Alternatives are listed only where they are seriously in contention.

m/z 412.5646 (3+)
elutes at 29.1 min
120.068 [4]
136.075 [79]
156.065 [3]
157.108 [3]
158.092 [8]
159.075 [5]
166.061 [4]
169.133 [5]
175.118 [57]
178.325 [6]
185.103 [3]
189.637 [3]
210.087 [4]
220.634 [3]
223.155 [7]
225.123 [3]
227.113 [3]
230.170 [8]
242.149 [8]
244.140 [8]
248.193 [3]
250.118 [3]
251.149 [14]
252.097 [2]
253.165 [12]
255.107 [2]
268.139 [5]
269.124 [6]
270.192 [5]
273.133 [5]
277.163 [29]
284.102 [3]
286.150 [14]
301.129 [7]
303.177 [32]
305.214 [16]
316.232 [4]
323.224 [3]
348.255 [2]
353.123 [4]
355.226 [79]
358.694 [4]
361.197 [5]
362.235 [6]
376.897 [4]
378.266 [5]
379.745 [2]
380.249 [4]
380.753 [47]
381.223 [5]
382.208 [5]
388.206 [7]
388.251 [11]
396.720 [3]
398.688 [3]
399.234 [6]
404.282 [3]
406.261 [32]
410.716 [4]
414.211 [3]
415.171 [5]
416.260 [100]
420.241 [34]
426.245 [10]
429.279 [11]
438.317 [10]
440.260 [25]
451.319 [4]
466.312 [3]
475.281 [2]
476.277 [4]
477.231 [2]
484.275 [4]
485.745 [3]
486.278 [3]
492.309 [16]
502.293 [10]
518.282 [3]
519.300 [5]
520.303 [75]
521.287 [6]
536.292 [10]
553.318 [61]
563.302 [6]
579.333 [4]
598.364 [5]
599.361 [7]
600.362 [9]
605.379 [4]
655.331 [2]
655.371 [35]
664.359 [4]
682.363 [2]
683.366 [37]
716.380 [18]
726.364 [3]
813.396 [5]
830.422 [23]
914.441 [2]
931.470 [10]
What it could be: {"[TMTpro]-TNYHLQR": "near certain, 99%"}
Modified residues: a TMTpro tag on the N-terminus
Elemental formula: C48[13C]7H87N15[15N]2O15
Monoisotopic mass: 1234.6743 Da
Source protein: Zinc finger protein 148 (ZNF148, Q9UQR1)
Protein's organism: Homo sapiens
Measured neutral mass: 1234.672 Da
Order taken from the database: none
What each peak is: 136.075 is immonium Y, 157.108 is y1-18, 158.092 is y1-17, 175.118 is y1, 223.155 is HL-28 internal, 242.149 is LQ internal, 251.149 is HL internal, 273.133 is YH-28 internal, 277.163 is y4(2+), 286.150 is y2-17, 301.129 is YH internal, 303.177 is y2, 305.214 is cleaved tag, 358.694 is y5(2+), 378.266 is a1, 399.234 is y3-17, 406.261 is b1, 410.716 is b4(2+), 414.211 is YHL internal, 415.171 is NYH internal, 416.260 is y3, 492.309 is a2, 502.293 is b2-18, 520.303 is b2, 536.292 is y4-17, 553.318 is y4, 655.371 is a3, 683.366 is b3, 716.380 is y5, 813.396 is y6-17, 830.422 is y6

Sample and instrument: Sample organism: Homo sapiens. Recorded for this sample: strain: SK-N-BE(2)C; material: cells; medium: DMEM with 10% fetal bovine serum; mixed conditions: Regorafenib vs DMSO vehicle, DHODH shRNA knockdown vs LacZ control; fraction: fraction 7. Digestion enzyme: trypsin. For these measurements the instrument was Orbitrap Fusion Lumos and fragmentation was done by HCD.